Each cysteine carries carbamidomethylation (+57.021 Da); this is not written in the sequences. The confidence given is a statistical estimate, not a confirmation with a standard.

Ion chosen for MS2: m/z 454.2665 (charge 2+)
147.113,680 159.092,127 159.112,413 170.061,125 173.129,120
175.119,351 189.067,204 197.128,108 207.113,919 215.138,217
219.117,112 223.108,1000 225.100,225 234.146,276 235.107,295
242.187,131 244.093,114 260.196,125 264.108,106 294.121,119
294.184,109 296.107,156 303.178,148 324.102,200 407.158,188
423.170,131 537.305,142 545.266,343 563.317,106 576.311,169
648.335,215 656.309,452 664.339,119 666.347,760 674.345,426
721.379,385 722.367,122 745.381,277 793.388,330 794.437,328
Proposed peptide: LKENYLK
Reliability: confident
Molecular formula: C42H70N10O12
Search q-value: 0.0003
Observed mass: 906.518 Da
Ions assigned: y1 = 147.11 | y2 = 260.20 | y4 = 537.31 | y5 = 666.35 | y6 = 794.44 | b2 = 242.19 | b5 = 648.34 | internal-ENY = 407.16

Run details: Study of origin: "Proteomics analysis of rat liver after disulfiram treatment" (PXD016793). The analysed material came from Rattus norvegicus. Experimental condition: strain: Sprague-Dawley; material: liver; treatment: disulfiram; dose: 100 mg/kg body weight; medium: standard diet; time: 12 weeks. Enzymatic digestion was performed using trypsin. Measured on Q Exactive (HCD).